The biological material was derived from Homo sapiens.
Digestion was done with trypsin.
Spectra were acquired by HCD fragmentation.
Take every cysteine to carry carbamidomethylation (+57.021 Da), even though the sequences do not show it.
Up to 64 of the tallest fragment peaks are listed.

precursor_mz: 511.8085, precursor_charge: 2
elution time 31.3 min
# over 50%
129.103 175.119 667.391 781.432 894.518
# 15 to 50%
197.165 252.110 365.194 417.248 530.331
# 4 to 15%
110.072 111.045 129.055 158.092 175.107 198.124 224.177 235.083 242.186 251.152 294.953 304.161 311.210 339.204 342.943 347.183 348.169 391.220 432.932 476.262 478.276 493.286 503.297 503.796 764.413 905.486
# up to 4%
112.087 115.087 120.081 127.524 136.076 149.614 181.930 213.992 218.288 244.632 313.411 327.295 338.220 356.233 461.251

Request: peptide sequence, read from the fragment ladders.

The precursor sits at m/z 511.8085 with charge 2+, so the neutral mass is 1021.602 Da.

y series (read from the C-terminus; start 19.018, water plus a proton):
y1 175.119: +156.101 = R
y2 304.161: +129.042 = E
y3 417.248: +113.087 = L/I
y4 530.331: +113.083 = L/I
y5 667.391: +137.060 = H
y6 781.432: +114.041 = N
y7 894.518: +113.086 = L/I
Spacing between the final y ion and MH+: 128.09 = K

b series, N-terminal end first, starting from the mass of a proton (1.007):
b2 242.186: +241.179 = a gap that may be K + L/I (this step gives no order)
b3 356.233: +114.047 = N
b4 493.286: +137.053 = H

The peptide assignment is KLNHLLER, for which the calculated mass is 1021.603 Da. The steps do not tell L from I, so the letters chosen there are not shown by the ladders.

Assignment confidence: very strong
Identified fragments:
175.12,y1
304.16,y2
417.25,y3
530.33,y4
667.39,y5
781.43,y6
391.22,y6(2+)
894.52,y7
242.19,b2
356.23,b3
493.29,b4
158.09,y1-17
764.41,y6-17
224.18,b2-18
338.22,b3-18
339.20,b3-17
476.26,b4-17
503.30,prec-17(2+)
251.15,internal HL
252.11,internal NH
365.19,internal LNH
478.28,internal LNHL
110.07,immonium H
112.09,immonium R-17